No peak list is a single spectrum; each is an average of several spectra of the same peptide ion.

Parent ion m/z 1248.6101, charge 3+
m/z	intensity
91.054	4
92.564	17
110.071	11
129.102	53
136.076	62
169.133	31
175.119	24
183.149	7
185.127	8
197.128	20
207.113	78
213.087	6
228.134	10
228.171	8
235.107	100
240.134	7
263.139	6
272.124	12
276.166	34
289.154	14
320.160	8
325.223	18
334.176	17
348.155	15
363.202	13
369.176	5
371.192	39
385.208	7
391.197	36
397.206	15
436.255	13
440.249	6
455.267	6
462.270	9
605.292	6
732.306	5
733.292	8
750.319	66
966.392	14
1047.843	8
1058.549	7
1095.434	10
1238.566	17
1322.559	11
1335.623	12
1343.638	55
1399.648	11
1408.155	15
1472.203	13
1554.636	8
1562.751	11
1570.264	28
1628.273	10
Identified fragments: y1 = 175.119, y2 = 276.166, y6 = 750.319, y8 = 966.392, y9 = 1095.434, y12 = 1322.559, y14 = 1554.636, y22(2+) = 1238.566, y24(2+) = 1343.638, y25(2+) = 1408.155, y26(2+) = 1472.203, y28(2+) = 1570.264, b2 = 235.107, b3 = 334.176, b4 = 391.197, b6 = 605.292, b10 = 1058.549, y6-H2O = 732.306, y6-NH3 = 733.292, y25-NH3(2+) = 1399.648, a2 = 207.113, a4 = 363.202, internal PV-CO = 169.133, internal PV = 197.128, internal DP = 213.087, internal GGI = 228.134, internal VK = 228.171, internal YV = 263.139, internal GVD = 272.124, internal YVG = 320.160, internal PVK = 325.223, internal GVDP = 369.176, internal VGVD = 371.192, internal DPVK = 440.249, Imm-H = 110.071, Imm-Y = 136.076
Interpretation: AYVGVDPVKEPIPVRPTAHYTMGGIETDQNCETR (90%)
Elemental formula: C162H255N45O53S2
Explained intensity: 79%
Bond coverage: 15 of 33
Residues the ladder does not order: A1-Y2, V5-D6, P7-V8, P11-I12, P13-Y20, T21-M22, G23-I25, T27-D28, Q29-E32

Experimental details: The specimen is from Escherichia coli. The spectra were recorded with HCD fragmentation.